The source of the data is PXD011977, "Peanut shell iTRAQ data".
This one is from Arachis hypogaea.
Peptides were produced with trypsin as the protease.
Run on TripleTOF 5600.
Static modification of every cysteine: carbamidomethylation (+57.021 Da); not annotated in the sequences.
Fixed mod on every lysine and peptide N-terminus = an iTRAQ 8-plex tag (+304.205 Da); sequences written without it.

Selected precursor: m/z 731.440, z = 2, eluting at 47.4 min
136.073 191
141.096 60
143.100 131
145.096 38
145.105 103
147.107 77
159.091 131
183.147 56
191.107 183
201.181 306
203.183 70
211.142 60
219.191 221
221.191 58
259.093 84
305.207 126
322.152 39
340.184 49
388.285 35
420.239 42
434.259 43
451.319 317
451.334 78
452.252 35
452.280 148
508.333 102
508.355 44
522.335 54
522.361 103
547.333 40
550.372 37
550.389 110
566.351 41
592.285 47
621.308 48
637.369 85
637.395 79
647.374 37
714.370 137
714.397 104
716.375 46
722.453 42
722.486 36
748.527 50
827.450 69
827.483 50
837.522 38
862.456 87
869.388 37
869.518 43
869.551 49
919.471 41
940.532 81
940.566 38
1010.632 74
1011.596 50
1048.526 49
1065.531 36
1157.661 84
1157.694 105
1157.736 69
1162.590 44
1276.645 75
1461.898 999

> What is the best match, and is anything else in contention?
FFDLLAK (confident)

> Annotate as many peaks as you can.
451.319 [y(1)] | 522.361 [y(2)] | 748.527 [y(4)] | 1010.632 [y(6)] | 452.280 [b(1)] | 714.370 [b(3)] | 827.450 [b(4)] | 940.532 [b(5)] | 1011.596 [b(6)] | 722.453 [precursor-H2O 2+] | 1461.898 [precursor]